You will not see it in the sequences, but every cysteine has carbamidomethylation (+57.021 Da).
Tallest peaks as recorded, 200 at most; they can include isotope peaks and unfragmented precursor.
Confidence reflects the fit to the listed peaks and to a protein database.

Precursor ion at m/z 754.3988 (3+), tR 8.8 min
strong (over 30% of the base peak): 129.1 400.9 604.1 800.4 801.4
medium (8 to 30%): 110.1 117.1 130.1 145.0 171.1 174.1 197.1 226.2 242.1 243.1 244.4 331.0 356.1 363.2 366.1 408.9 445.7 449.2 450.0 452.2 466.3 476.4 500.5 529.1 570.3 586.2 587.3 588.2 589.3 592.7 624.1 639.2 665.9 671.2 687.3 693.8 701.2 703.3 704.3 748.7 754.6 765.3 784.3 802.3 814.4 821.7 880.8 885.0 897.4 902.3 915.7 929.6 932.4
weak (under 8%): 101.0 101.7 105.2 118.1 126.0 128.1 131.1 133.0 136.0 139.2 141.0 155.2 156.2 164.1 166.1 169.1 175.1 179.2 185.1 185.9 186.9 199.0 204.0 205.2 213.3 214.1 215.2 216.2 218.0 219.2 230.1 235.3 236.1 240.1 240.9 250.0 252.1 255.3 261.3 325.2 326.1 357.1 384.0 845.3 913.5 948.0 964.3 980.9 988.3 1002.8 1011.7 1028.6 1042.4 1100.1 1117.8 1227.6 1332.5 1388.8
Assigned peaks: 363.2 is y3 | 476.4 is y4 | 604.1 is y5 | 703.3 is y6 | 800.4 is y7 | 400.9 is y7^2+ | 466.3 is y8^2+ | 902.3 is y16^2+ | 145.0 is b2 | 331.0 is b4 | 588.2 is b6 | 701.2 is b7 | 814.4 is b8 | 665.9 is b13^2+ | 586.2 is y5-H2O | 587.3 is y5-NH3 | 913.5 is y8-H2O | 897.4 is b9-H2O | 117.1 is a2 | 748.7 is prec-H2O^3+ | 704.3 is y6 isotope
Leading candidate: SGADKEILTTKGEMPVQLTSR, firm, 99%
PTMs: none | Calculated mass: 2260.1733 Da | Mass error: +0.6 ppm | Share of listed intensity explained: 31% | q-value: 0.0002 | Precursor neutral mass: 2260.175 Da

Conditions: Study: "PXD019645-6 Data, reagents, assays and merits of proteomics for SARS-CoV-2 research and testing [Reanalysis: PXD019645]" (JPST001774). Cleavage enzyme: trypsin. Instrument: Orbitrap Fusion Lumos. The fragment scans are low resolution (about ±0.5 m/z).